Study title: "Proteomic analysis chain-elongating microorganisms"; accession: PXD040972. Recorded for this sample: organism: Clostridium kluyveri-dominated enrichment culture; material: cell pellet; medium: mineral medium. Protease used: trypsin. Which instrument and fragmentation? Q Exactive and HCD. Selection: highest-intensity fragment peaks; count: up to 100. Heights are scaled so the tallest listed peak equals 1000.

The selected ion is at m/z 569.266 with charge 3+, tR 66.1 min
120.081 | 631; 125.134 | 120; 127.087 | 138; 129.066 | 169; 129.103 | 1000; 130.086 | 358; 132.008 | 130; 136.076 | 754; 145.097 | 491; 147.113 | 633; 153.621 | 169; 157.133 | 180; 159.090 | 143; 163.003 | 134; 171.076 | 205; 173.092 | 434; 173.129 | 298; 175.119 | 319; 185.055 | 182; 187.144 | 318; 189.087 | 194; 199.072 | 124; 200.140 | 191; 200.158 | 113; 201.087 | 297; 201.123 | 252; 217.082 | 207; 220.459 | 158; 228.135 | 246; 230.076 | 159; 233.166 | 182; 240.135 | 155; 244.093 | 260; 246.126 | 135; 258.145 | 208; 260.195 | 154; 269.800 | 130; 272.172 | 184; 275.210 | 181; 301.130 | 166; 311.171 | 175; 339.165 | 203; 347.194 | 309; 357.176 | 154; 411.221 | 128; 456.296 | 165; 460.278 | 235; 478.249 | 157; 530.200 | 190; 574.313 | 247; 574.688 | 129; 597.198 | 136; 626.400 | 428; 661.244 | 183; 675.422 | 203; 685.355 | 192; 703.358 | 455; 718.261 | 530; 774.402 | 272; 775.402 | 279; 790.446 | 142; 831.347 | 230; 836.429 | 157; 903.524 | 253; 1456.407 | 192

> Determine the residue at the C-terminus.
Lysine (K).

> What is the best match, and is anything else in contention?
NDYHMGITAENLAEK
ID confidence: high, 99%

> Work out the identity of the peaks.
{"y1-H2O": 129.103, "immonium Y": 136.076, "y1": 147.113, "b6": 718.261, "y6": 703.358, "y1-NH3": 130.086, "y3": 347.194, "y7": 774.402, "y5": 574.313, "y4": 460.278, "b7": 831.347, "y2-H2O": 258.145, "int(ENL-H2O)": 339.165, "y6-H2O": 685.355, "b4": 530.200, "b5": 661.244, "b2": 230.076, "int(ENL)": 357.176}

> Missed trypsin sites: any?
The peptide contains none.

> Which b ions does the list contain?
b2, b4, b5, b6 and b7.

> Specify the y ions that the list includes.
y1, y3, y4, y5, y6 and y7.